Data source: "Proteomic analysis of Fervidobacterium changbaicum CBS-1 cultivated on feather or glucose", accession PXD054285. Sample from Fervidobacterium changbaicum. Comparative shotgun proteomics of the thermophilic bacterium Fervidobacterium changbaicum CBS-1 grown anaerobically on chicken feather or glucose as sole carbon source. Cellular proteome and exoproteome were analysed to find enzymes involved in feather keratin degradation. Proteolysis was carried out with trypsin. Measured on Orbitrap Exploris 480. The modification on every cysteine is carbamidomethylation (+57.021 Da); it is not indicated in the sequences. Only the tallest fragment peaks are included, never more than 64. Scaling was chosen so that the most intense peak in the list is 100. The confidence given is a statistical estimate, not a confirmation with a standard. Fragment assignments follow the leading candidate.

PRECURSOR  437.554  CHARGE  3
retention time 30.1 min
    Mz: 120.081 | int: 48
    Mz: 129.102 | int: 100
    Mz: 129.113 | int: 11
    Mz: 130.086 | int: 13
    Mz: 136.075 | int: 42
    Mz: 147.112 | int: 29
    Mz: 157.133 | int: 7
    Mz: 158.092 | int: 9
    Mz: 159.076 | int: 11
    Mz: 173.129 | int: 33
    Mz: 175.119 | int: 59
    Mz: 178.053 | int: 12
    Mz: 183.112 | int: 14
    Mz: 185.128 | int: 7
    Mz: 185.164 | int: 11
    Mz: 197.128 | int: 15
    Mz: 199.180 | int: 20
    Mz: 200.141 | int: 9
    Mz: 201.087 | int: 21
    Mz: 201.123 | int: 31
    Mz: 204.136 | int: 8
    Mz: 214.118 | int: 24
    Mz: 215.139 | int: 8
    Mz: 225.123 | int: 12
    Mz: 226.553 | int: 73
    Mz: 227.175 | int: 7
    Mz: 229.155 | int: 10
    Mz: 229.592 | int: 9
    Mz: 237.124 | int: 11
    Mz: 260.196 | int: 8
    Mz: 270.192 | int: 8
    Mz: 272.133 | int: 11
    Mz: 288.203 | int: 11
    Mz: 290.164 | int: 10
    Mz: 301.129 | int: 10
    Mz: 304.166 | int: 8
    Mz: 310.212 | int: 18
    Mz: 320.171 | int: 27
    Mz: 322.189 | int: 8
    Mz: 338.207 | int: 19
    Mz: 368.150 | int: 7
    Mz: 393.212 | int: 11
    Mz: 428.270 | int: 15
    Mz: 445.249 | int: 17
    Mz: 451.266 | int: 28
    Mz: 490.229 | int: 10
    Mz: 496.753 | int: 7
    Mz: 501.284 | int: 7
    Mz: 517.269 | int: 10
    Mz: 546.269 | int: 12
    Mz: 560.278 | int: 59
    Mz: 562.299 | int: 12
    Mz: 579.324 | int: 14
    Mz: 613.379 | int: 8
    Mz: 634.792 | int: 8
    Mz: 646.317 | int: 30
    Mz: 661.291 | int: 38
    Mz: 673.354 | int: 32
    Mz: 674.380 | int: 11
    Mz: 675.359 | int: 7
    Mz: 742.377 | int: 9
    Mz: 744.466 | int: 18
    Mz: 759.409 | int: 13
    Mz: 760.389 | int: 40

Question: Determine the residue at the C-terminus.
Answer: R, that is, arginine.

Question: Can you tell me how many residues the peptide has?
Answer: The peptide is 10 residues long.

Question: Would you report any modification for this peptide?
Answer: No modification to report.

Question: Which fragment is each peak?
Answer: 175.119 y1, 136.075 imm Y, 661.291 b5, 451.266 y3, 320.171 b2, 579.324 y4, 562.299 y4-NH3, 546.269 b4, 129.113 a1, 288.203 y2, 290.164 y4++, 158.092 y1-NH3, 270.192 y2-H2O

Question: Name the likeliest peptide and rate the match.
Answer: RYPEDAQYIR
Estimated confidence: 99%

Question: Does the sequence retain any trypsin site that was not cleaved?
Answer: The missed-cleavage count is 1, with no cut after R1.